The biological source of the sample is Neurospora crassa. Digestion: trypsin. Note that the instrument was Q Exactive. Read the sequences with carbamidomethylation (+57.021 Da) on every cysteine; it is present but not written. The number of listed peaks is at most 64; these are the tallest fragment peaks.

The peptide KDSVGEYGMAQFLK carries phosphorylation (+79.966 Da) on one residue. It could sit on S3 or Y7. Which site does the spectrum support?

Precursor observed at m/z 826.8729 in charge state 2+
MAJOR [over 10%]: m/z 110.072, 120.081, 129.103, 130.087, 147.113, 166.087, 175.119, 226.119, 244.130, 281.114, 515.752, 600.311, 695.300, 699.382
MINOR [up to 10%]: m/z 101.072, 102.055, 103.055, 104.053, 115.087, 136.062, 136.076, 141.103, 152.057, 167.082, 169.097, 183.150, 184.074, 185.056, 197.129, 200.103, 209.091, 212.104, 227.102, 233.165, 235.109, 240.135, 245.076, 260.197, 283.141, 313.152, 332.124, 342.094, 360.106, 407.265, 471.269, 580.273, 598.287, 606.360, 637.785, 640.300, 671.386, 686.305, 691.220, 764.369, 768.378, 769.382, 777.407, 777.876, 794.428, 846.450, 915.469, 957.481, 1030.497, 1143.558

The position is S3, as in KDS[Phospho]VGEYGMAQFLK. The assignment to S3 agrees with y8 at 957.481 and y10 at 1143.558, while the assignment to Y7 does not.

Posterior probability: 0.99
Assigned peaks:
* 120.081 = immonium F
* 129.103 = y1-H2O
* 244.130 = b2
* 147.113 = y1
* 130.087 = y1-NH3
* 226.119 = b2-H2O
* 777.876 = prec-H3PO4 2+
* 136.076 = immonium Y
* 407.265 = y3
* 260.197 = y2
* 227.102 = b2-NH3
* 101.072 = immonium Q
* 102.055 = immonium E
* 794.428 = y7
* 313.152 = b3-H3PO4
* 1143.558 = y10
* 777.407 = y7-NH3
* 957.481 = y8
* 200.103 = int(AQ)
* 606.360 = y5
* 598.287 = b6-H3PO4
* 104.053 = immonium M